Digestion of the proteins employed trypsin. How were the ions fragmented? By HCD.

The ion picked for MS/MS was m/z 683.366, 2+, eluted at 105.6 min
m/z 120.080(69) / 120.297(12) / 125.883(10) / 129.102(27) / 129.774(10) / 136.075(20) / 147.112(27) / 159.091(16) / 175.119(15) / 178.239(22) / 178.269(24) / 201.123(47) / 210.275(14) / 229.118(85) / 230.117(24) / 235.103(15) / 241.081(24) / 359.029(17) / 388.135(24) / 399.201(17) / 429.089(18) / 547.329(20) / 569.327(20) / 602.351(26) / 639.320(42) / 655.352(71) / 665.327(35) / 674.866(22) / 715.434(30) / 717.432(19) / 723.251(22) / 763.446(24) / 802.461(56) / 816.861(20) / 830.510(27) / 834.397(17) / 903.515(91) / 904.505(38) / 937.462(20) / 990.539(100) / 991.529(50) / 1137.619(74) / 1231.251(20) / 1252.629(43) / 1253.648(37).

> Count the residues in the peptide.
12 residues long.

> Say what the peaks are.
- 147.11: y1
- 602.35: y5
- 715.43: y6
- 802.46: y7
- 903.52: y8
- 990.54: y9
- 1137.62: y10
- 1252.63: y11
- 229.12: b2
- 129.10: y1-H2O
- 201.12: a2
- 674.87: precursor-NH3(2+)
- 120.08: immonium F

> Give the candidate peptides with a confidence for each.
IDFSTSLNDLLK
Probability: 0.99

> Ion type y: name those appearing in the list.
y1, y5, y6, y7, y8, y9, y10 and y11.

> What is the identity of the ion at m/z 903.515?
Identity of m/z 903.515: y8 - the last 8 residues (TSLNDLLK), charge 1+.

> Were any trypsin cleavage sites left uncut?
No.

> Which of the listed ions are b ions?
b2.